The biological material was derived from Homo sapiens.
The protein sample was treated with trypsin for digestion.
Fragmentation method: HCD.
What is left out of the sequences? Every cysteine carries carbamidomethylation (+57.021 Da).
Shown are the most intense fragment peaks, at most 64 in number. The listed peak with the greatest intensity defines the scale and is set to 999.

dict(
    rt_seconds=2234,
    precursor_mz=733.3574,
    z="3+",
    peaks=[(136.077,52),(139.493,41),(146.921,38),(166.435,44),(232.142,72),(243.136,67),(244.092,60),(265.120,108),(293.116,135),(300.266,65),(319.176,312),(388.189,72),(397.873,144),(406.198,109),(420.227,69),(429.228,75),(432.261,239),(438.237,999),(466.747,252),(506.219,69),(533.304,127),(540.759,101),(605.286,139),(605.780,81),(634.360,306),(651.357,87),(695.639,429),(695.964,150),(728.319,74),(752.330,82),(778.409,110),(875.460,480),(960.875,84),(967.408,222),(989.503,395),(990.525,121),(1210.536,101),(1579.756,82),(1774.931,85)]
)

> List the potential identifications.
EYIAQM(ox)SQLEGGPGSTTISGR 0.99

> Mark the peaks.
232.142 is y2+ +GR; 319.176 is y3+ +S; 432.261 is y4+ +I; 533.304 is y5+ +T; 634.360 is y6+ +T; 778.409 is y8+ +GS; 875.460 is y9+ +P; 438.237 is y9++; 466.747 is y10++ +G; 989.503 is y11+ +G; 293.116 is b2+ +EY; 406.198 is b3+ +I; 605.286 is b5+ +AQ; 752.330 is b6+ +M(ox); 967.408 is b8+ +SQ; 429.228 is y9-H2O++; 388.189 is b3-H2O+; 265.120 is a2+; 243.136 is int. LE; 244.092 is int. EGG; 136.077 is Imm-Y

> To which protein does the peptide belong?
Kinase D-interacting substrate of 220 kDa (KIDINS220, Q9ULH0), residues 1389 to 1409.